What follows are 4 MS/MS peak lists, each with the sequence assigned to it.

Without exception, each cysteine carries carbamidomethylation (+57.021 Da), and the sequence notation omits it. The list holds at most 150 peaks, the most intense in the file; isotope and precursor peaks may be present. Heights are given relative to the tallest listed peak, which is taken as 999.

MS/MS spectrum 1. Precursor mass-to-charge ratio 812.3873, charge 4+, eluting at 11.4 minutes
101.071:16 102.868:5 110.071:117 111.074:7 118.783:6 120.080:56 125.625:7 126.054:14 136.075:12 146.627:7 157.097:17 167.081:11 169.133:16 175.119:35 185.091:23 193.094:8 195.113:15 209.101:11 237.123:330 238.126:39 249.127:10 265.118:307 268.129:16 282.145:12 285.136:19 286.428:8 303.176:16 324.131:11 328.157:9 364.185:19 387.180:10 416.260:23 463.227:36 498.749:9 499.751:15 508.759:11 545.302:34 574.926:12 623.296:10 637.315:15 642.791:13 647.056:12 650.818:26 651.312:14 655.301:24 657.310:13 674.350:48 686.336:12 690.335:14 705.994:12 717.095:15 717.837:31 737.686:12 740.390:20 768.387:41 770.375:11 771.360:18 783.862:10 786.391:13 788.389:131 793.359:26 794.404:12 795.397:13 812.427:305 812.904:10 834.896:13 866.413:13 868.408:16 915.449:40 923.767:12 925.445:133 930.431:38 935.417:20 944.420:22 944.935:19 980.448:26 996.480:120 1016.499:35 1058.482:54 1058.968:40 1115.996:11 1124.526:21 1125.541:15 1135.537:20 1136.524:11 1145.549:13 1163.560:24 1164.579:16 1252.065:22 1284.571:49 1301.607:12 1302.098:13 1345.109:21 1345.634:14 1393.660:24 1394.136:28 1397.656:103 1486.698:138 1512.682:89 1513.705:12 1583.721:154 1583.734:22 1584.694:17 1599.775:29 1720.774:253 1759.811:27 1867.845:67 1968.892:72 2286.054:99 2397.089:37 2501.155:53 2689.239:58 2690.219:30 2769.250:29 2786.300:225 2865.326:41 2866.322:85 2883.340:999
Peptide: TYVPPSTSQGLFTFHADLCQAHNEELQR
Conf.: high, 99%
Mods: only the fixed ones
Elemental formula: C142H212N40O46S
Precursor error: +0.0 ppm
Bonds covered: 23 of 27
Precursor neutral mass: 3245.520 Da
Residues whose order the peaks leave open: T1-Y2, S8-Q9, G10-L11, C19-Q20
Fragment annotation:
175.119 → y_1
303.176 → y_2
416.260 → y_3
545.302 → y_4
674.350 → y_5
788.389 → y_6
925.445 → y_7
463.227 → y_7++
996.480 → y_8
498.749 → y_8++
1284.571 → y_10
642.791 → y_10++
1397.656 → y_11
1512.682 → y_12
1583.721 → y_13
1720.774 → y_14
1867.845 → y_15
1968.892 → y_16
1058.482 → y_17++
705.994 → y_17+++
2286.054 → y_19
2501.155 → y_21
1301.607 → y_22++
2689.239 → y_23
1345.109 → y_23++
2786.300 → y_24
1393.660 → y_24++
2883.340 → y_25
265.118 → b_2
364.185 → b_3
944.420 → b_25+++
770.375 → y_6-H2O
771.360 → y_6-NH3
2397.089 → y_20-NH3
2769.250 → y_24-NH3
2865.326 → y_25-H2O
2866.322 → y_25-NH3
237.123 → a_2
157.097 → int PS-CO
167.081 → int PS-H2O
185.091 → int PS
195.113 → int PP
209.101 → int HA
282.145 → int PPS
285.136 → int FH
324.131 → int HAD
101.071 → imm Q
110.071 → imm H
120.080 → imm F
136.075 → imm Y
111.074 → imm H iso1
238.126 → a_2 iso1
1302.098 → y_22++ iso1

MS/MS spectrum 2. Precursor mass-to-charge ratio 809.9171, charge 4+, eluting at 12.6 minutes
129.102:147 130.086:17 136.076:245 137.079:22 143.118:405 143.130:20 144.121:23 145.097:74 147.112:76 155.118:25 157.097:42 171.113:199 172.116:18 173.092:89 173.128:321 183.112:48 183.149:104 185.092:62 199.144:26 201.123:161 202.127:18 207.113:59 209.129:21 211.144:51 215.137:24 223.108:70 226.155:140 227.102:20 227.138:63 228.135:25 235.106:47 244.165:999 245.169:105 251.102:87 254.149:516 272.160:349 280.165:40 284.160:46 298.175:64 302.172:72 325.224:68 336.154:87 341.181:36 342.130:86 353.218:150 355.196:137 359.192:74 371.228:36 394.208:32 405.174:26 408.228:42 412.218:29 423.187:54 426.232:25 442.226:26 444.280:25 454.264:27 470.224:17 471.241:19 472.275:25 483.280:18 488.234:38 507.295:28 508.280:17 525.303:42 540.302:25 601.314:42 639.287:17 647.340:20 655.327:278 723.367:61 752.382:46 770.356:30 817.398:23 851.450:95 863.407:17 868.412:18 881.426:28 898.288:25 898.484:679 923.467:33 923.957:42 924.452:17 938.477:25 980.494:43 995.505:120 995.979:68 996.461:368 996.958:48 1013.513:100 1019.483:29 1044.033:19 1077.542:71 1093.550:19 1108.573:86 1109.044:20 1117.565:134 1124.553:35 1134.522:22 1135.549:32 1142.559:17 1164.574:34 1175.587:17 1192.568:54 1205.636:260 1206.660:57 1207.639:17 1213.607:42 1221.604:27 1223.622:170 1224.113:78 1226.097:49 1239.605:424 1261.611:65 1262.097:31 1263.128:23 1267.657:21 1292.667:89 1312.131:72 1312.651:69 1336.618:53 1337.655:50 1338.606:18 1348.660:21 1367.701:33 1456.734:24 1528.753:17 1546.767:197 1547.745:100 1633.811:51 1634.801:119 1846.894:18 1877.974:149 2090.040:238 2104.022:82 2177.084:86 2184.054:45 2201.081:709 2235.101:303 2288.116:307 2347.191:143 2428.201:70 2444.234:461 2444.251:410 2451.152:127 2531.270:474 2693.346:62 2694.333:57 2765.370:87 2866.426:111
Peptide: GITVTAYSPLGSPDRPWAKPEDPSLLEDPK
Conf.: high, 99%
Mods: none
Elemental formula: C146H226N36O47
Precursor error: -0.3 ppm
Bonds covered: 21 of 29
Precursor neutral mass: 3235.639 Da
Residues whose order the peaks leave open: G1-I2, A6-Y7, P13-D14, R15-A18, P23-L25
Fragment annotation:
147.112 → y_1
244.165 → y_2
359.192 → y_3
488.234 → y_4
601.314 → y_5
898.484 → y_8
1013.513 → y_9
1142.559 → y_10
1239.605 → y_11
1367.701 → y_12
1877.974 → y_16
2090.040 → y_18
2177.084 → y_19
1117.565 → y_20++
2347.191 → y_21
2444.251 → y_22
2531.270 → y_23
2765.370 → y_25
2866.426 → y_26
171.113 → b_2
272.160 → b_3
371.228 → b_4
472.275 → b_5
129.102 → y_1-H2O
130.086 → y_1-NH3
226.155 → y_2-H2O
227.138 → y_2-NH3
341.181 → y_3-H2O
470.224 → y_4-H2O
995.505 → y_9-H2O
1124.553 → y_10-H2O
1221.604 → y_11-H2O
1109.044 → y_20-NH3++
1213.607 → y_22-H2O++
254.149 → b_3-H2O
353.218 → b_4-H2O
454.264 → b_5-H2O
525.303 → b_6-H2O
143.118 → a_2
444.280 → a_5
145.097 → int TA-CO
157.097 → int SP-CO
173.092 → int TA
173.128 → int TV-CO
183.112 → int TV-H2O
183.149 → int PL-CO
185.092 → int SP
201.123 → int TV
207.113 → int AY-CO
211.144 → int PL
215.137 → int IT
223.108 → int YS-CO
227.102 → int PE
235.106 → int AY
251.102 → int YS
280.165 → int SPL-H2O
284.160 → int TVT-H2O
298.175 → int SPL
302.172 → int TVT
336.154 → int TAY
342.130 → int PED
355.196 → int KPE
423.187 → int TAYS
426.232 → int AKPE
471.241 → int LLED
540.302 → int PSLLE
655.327 → int PSLLED
136.076 → imm Y
137.079 → imm Y iso1
144.121 → a_2 iso1
172.116 → b_2 iso1
202.127 → int TV iso1
245.169 → y_2 iso1

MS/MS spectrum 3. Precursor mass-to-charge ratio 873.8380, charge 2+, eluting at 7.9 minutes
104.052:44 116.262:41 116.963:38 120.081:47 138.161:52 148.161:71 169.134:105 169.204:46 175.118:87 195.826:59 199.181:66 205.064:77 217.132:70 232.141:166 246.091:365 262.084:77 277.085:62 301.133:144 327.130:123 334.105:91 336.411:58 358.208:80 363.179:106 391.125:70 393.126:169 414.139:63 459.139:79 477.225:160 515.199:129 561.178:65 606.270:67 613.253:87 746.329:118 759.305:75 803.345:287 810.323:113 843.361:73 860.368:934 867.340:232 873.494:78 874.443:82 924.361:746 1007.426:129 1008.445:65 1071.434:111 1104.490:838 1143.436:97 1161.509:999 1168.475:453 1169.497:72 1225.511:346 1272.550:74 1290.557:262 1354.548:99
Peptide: M[Oxidation]GGMEGPFGGGM[Oxidation]ENMGR
Conf.: fairly high, 90%
Could also be: MGGM[Oxidation]EGPFGGGM[Oxidation]ENMGR - very low, 10%
Localization is not certain.
Mods: oxidation on M1 and oxidation on M12
Elemental formula: C68H107N21O25S4
Precursor error: -0.9 ppm
Bonds covered: 14 of 16
Precursor neutral mass: 1745.661 Da
Residues whose order the peaks leave open: M1-G2, G11-M12
Fragment annotation for the first candidate:
175.118 → y_1
232.141 → y_2
363.179 → y_3
477.225 → y_4
606.270 → y_5
810.323 → y_7
867.340 → y_8
924.361 → y_9
1071.434 → y_10
1168.475 → y_11
1225.511 → y_12
613.253 → y_12++
1354.548 → y_13
205.064 → b_2
262.084 → b_3
393.126 → b_4
803.345 → y_8-CH4SO
860.368 → y_9-CH4SO
1104.490 → y_11-CH4SO
1161.509 → y_12-CH4SO
1290.557 → y_13-CH4SO
561.178 → b_6-H2O
246.091 → int GGM
334.105 → int GM[Oxidation]E
391.125 → int M[Oxidation]EN
104.052 → imm M
120.081 → imm F

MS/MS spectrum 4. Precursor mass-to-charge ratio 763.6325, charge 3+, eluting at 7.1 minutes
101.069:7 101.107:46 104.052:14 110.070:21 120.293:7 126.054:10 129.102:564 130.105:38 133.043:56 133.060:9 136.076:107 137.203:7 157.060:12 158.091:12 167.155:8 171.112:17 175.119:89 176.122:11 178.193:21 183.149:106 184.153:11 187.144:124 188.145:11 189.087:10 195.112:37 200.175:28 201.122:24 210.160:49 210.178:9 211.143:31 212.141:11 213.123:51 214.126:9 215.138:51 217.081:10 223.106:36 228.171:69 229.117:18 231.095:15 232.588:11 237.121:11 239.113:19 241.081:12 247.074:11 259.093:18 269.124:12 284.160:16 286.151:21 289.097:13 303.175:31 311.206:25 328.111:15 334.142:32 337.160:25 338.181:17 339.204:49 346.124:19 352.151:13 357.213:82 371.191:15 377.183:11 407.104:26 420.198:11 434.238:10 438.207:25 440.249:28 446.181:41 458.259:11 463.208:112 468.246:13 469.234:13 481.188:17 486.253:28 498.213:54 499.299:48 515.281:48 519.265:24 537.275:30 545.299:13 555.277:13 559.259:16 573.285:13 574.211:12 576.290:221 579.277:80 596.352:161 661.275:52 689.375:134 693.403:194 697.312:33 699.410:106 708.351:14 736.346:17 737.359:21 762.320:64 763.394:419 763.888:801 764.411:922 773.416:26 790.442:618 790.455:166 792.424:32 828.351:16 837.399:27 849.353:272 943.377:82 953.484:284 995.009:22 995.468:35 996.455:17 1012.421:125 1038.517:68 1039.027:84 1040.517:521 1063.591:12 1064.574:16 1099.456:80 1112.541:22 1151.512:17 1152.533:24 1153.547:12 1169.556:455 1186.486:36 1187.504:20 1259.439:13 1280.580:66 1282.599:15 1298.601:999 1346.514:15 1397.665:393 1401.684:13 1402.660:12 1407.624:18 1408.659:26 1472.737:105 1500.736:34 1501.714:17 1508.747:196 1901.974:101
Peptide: AQHTVCMDCSSYSTYCYR
Conf.: fairly high, 90%
Mods: only the fixed ones
Elemental formula: C93H137N27O33S4
Precursor error: +0.1 ppm
Bonds covered: 14 of 17
Precursor neutral mass: 2287.876 Da
Residues whose order the peaks leave open: A1-H3, S13-T14
Fragment annotation:
175.119 → y_1
338.181 → y_2
498.213 → y_3
661.275 → y_4
849.353 → y_6
1012.421 → y_7
1099.456 → y_8
1186.486 → y_9
1346.514 → y_10
337.160 → b_3
438.207 → b_4
537.275 → b_5
697.312 → b_6
828.351 → b_7
943.377 → b_8
158.091 → y_1-NH3
481.188 → y_3-NH3
420.198 → b_4-H2O
519.265 → b_5-H2O
104.052 → imm M
110.070 → imm H
133.043 → imm C(cam)
136.076 → imm Y
176.122 → y_1 iso1
Likely also present: KVEESYTILCQR/2 at m/z 763.39, with b_2 228.171, y_2 303.175, b_3 357.213, y_3 463.208, b_4 486.253, b_5 573.285, y_4 576.290, y_5 689.375, b_6 736.346, b_7 837.399, y_7 953.484, y_8 1040.517, y_9 1169.556, y_10 1298.601, y_11 1397.665

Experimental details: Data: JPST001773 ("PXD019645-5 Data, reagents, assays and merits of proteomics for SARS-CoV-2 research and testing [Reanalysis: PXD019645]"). Proteolysis: trypsin. Data acquired on Orbitrap Fusion Lumos.